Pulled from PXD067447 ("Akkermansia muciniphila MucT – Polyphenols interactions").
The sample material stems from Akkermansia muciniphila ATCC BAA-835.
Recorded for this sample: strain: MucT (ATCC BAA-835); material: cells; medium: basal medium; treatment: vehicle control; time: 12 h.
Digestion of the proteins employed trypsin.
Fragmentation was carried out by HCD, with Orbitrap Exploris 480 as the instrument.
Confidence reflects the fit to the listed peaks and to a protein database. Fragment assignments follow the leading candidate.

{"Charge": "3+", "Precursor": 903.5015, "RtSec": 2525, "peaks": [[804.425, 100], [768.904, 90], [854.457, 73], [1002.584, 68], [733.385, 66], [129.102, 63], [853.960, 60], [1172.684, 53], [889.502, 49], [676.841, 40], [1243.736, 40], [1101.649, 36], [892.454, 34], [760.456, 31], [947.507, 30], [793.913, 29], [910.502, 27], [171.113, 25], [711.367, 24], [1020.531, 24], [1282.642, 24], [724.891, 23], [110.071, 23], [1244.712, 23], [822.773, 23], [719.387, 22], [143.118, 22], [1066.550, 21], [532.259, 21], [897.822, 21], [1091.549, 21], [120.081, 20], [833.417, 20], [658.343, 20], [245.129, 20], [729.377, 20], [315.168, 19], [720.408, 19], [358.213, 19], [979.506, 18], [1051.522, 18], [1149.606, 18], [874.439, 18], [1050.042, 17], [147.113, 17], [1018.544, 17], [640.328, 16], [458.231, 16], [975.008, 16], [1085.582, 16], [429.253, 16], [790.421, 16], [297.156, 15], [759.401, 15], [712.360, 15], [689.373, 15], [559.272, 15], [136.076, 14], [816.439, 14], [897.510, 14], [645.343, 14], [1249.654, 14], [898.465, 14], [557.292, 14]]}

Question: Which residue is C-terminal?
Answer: That is lysine (K).

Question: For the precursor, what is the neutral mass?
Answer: In daltons, 2707.483, from (m/z − 1.00728) × 3.

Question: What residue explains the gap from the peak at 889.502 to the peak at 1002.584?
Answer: The two peaks differ by 113.082; this matches leucine or isoleucine (L/I), residue mass 113.084.

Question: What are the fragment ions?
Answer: y1 (147.113), y7 (760.456), y8 (889.502), y9 (1002.584), y10 (1101.649), y11 (1172.684), y12 (1243.736), y18++ (947.507), b2 (171.113), b5 (458.231), b6 (559.272), b13++ (676.841), b14++ (733.385), b15++ (768.904), b16++ (804.425), b17++ (853.960), b18++ (910.502), b19++ (975.008), b20++ (1018.544), y1-H2O (129.102), b21-NH3++ (1066.550), a2 (143.118), precursor-H2O+++ (897.510), precursor-NH3+++ (897.822), int KEG-H2O (297.156), int KEG (315.168), immonium H (110.071), b17++ 13C (854.457)

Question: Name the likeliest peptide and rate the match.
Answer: LGADTTKKHAEEALAAVLESIKEGVK
Confidence: firm